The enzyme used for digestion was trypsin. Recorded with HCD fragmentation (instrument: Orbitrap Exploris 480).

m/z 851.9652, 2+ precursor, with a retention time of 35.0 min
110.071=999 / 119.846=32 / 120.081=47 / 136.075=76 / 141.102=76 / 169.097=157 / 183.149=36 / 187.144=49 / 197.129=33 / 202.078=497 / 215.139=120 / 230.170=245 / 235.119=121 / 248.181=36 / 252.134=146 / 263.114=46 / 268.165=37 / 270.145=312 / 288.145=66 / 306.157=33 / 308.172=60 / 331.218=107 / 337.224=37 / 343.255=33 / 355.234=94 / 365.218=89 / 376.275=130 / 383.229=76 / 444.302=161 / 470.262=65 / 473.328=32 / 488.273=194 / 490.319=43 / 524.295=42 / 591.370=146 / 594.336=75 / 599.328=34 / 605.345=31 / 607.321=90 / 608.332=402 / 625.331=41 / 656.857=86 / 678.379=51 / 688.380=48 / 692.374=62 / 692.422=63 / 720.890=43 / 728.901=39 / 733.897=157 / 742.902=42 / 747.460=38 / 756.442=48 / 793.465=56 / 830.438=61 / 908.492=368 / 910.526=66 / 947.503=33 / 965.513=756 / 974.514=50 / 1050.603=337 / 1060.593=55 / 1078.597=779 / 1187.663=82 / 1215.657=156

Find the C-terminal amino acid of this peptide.
S = serine.

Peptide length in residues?
14 residues in total.

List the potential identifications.
[+229.1629]-TIFTTDGIHPATLS
Conf.: almost certain

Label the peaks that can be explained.
110.071 = imm(H), 1078.597 = b8, 965.513 = b7, 608.332 = b9++, 908.492 = b6, 1050.603 = a8, 270.145 = int(PAT), 230.170 = tag ion, 488.273 = y5, 444.302 = b2, 733.897 = b12-H2O++, 169.097 = int(PA), 1215.657 = b9, 591.370 = b3, 252.134 = int(PAT-H2O), 235.119 = int(HP), 215.139 = int(TL), 331.218 = b1, 607.321 = y6-H2O, 656.857 = b10++, 1187.663 = a9, 383.229 = int(PATL), 141.102 = int(PA-CO), 470.262 = y5-H2O, 692.422 = b4, 692.374 = b11++, 308.172 = int(GIH), 793.465 = b5, 1060.593 = b8-H2O, 187.144 = int(TL-CO), 120.081 = imm(F), 742.902 = b12++, 625.331 = y6, 599.328 = b9-H2O++, 197.129 = int(TL-H2O), 306.157 = int(HPA), 947.503 = b7-H2O